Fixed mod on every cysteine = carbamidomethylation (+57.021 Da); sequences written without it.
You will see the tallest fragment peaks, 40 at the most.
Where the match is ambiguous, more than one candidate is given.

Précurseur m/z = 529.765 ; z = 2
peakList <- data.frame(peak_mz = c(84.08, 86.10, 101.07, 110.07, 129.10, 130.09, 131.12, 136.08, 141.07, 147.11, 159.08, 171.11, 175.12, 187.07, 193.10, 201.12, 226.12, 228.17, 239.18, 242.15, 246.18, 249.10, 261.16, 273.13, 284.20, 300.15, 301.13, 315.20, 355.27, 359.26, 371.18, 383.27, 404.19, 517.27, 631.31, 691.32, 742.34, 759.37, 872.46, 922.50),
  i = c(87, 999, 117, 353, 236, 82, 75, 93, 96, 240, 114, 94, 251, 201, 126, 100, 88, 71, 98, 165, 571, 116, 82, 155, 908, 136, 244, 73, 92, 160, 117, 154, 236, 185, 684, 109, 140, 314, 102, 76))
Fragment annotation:
175.12: y1 +R
404.19: y3 +ND
517.27: y4 +L
631.31: y5 +N
759.37: y6 +Q
872.46: y7 +L
187.07: b2 +AD
300.15: b3 +L
742.34: y6-NH3
371.18: y6-H2O^2+
159.08: a2
242.15: int. LQ
86.10: imm. L/I
101.07: imm. Q
Putative peptide: ADLQNLNDR
Est. probability: 99%
PTMs: none
Matched intensity: 45%
Bonds covered: 6 of 8
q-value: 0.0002
Protein match: Lamin (PSYICH_LOCUS3194, A0A9P0CK42)
Location: 33-41
Species: Psylliodes chrysocephalus
Precursor neutral mass: 1057.515 Da

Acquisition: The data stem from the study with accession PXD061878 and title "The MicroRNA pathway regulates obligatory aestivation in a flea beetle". Sample: Psylliodes chrysocephalus. Enzyme used for proteolysis: trypsin. Acquisition: HCD on Q Exactive.